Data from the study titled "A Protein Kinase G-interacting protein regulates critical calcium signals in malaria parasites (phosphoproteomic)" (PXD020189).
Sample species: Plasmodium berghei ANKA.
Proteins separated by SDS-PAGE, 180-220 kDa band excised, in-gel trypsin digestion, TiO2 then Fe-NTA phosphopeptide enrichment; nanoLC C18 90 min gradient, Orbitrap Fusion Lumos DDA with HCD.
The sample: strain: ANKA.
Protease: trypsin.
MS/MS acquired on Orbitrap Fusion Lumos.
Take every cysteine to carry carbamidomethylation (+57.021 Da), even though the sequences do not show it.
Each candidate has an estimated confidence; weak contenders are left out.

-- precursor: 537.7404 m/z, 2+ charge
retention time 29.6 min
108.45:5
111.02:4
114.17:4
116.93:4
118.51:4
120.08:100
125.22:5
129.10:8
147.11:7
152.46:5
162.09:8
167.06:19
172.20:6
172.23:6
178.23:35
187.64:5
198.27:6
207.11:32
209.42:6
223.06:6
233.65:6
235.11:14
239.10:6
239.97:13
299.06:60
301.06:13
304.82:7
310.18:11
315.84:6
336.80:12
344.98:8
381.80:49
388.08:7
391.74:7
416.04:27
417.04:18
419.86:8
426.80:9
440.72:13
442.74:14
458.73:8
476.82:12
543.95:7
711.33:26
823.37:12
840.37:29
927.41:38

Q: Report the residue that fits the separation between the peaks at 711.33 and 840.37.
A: The spacing of 129.04 matches glutamate (E), whose residue mass is 129.04.

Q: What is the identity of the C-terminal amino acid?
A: Lysine (K).

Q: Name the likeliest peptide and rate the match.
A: FSEGTNEYK
Match probability: 99%

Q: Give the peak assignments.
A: {"147.11": "y1", "310.18": "y2", "711.33": "y6", "840.37": "y7", "927.41": "y8", "235.11": "b2", "129.10": "y1-18", "207.11": "a2", "120.08": "Imm-F"}